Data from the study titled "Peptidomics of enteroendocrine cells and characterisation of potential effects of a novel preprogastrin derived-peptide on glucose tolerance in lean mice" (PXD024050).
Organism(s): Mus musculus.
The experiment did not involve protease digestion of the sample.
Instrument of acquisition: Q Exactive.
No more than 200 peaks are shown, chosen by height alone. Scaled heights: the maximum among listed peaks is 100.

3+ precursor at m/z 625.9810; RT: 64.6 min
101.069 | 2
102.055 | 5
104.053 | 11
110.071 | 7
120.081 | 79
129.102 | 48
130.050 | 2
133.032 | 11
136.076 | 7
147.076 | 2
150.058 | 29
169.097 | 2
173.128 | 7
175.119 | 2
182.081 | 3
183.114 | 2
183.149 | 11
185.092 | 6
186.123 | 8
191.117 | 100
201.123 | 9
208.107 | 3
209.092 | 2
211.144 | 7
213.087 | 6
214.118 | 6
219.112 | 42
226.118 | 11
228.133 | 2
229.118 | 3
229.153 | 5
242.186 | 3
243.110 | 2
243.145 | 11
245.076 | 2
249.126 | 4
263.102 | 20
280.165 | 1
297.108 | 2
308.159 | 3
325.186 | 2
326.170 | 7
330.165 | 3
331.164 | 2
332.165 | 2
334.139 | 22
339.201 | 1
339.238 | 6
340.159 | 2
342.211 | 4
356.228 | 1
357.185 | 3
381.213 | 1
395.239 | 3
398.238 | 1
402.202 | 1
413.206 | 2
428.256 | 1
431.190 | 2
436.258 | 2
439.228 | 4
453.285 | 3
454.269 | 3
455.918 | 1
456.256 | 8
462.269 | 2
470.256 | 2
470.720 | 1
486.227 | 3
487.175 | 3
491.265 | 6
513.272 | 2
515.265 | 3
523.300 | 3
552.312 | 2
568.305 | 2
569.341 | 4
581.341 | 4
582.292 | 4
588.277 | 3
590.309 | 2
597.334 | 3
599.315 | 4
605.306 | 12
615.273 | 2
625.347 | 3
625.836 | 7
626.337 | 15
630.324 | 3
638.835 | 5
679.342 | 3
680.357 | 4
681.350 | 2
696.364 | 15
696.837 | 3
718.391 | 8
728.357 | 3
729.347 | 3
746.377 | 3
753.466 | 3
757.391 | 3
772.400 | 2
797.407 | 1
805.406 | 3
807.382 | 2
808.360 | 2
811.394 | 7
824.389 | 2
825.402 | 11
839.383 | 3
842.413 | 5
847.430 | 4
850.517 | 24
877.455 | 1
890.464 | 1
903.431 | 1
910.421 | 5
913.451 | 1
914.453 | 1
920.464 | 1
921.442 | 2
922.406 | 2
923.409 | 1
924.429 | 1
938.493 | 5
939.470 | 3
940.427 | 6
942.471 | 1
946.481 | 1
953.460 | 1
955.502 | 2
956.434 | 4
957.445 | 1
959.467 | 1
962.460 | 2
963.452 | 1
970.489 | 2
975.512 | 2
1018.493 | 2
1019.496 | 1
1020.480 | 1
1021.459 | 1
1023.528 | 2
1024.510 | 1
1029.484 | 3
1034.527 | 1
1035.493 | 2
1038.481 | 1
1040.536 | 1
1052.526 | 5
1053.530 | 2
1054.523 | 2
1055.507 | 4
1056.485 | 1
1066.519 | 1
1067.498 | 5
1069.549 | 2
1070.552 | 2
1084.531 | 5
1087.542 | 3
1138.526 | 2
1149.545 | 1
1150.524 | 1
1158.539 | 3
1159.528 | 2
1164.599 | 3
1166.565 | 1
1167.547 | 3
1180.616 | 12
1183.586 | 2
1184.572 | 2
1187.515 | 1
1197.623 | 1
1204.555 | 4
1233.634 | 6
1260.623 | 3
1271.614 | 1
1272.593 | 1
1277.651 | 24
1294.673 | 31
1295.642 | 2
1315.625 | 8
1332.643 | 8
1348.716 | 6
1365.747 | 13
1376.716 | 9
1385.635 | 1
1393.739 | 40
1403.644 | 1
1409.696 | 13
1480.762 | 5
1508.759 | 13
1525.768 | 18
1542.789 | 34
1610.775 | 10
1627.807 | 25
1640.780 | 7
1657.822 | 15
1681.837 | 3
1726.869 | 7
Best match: AFDPLKNQDEINKNVM (confidence 0.99)
Modified residues: none
Theoretical neutral mass: 1874.9196 Da
Precursor mass error: +0.8 ppm
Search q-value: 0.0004
Measured neutral mass: 1874.921 Da
Peak annotations: [(102.06, "Imm-E"), (104.05, "Imm-M"), (120.08, "Imm-F"), (150.06, "y1"), (183.15, "internal PL-CO"), (185.09, "internal DP-CO"), (186.12, "internal NV-CO"), (191.12, "a2"), (211.14, "internal PL"), (213.09, "internal DP"), (214.12, "internal NV"), (219.11, "b2"), (228.13, "internal IN"), (242.19, "internal LK"), (243.11, "internal NQ"), (243.15, "internal KN"), (245.08, "internal DE"), (249.13, "y2"), (263.10, "internal FD"), (326.17, "internal DPL"), (334.14, "b3"), (339.24, "internal PLK"), (342.21, "internal KNV"), (356.23, "internal LKN"), (357.19, "internal NKN"), (431.19, "b4"), (456.26, "internal NKNV"), (486.23, "internal KNQD"), (487.18, "internal NQDE"), (491.27, "y4"), (581.34, "internal PLKNQ"), (588.28, "y5-NH3"), (605.31, "y5"), (696.36, "internal PLKNQD"), (718.39, "y6"), (757.39, "b13²⁺"), (805.41, "b14-H2O²⁺"), (847.43, "y7"), (962.46, "y8"), (1158.54, "b10"), (1204.56, "y10"), (1271.61, "b11"), (1315.63, "y11-NH3"), (1332.64, "y11"), (1525.77, "y13-NH3"), (1542.79, "y13"), (1610.78, "b14-NH3"), (1627.81, "b14"), (1640.78, "y14-NH3"), (1657.82, "y14"), (1726.87, "b15")]